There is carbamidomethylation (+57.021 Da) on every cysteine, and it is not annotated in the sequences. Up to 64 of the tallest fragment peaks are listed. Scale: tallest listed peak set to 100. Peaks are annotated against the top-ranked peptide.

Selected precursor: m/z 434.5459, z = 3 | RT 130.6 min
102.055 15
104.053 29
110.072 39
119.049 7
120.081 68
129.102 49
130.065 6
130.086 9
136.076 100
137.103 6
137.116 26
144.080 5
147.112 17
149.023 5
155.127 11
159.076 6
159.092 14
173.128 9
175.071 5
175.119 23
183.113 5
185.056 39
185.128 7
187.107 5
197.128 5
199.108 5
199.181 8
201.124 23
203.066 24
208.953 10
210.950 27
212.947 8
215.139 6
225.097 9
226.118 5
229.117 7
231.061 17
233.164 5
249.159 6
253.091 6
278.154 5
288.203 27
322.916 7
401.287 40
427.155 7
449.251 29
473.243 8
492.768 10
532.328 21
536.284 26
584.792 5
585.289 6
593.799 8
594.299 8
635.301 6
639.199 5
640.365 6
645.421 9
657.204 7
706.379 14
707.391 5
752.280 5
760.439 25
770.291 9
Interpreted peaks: 175.119 [y1 +R] | 288.203 [y2 +L] | 401.287 [y3 +L] | 532.328 [y4 +M] | 760.439 [y6 +DL] | 449.251 [y7++ +H] | 492.768 [y8++ +S] | 536.284 [y9++ +S] | 593.799 [y10++ +D] | 231.061 [b2 +DD] | 657.204 [b6] | 770.291 [b7 +L] | 584.792 [y10-H2O++] | 585.289 [y10-NH3++] | 639.199 [b6-H2O] | 752.280 [b7-H2O] | 203.066 [a2] | 427.155 [int(DSSH)] | 473.243 [int(DLML)] | 104.053 [immonium M] | 110.072 [immonium H] | 594.299 [y10++ 13C]
Interpretation: DDSSHDLMLLR (prob. 99%)
Modified residues: none; Molecular formula: C53H88N16O20S; Monoisotopic mass: 1300.6082 Da; Mass error: +5.9 ppm; Matched intensity: 39%; Taxon: Homo sapiens; Measured neutral mass: 1300.616 Da

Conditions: The sample material stems from Homo sapiens. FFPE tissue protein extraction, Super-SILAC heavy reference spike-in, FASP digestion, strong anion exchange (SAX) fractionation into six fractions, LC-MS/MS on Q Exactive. Recorded for this sample: material: prostate tissue (FFPE radical prostatectomy); extract: whole cell protein extract, SAX fractionated; method: Super-SILAC spike-in reference, Q Exactive. The spectra were recorded with HCD fragmentation.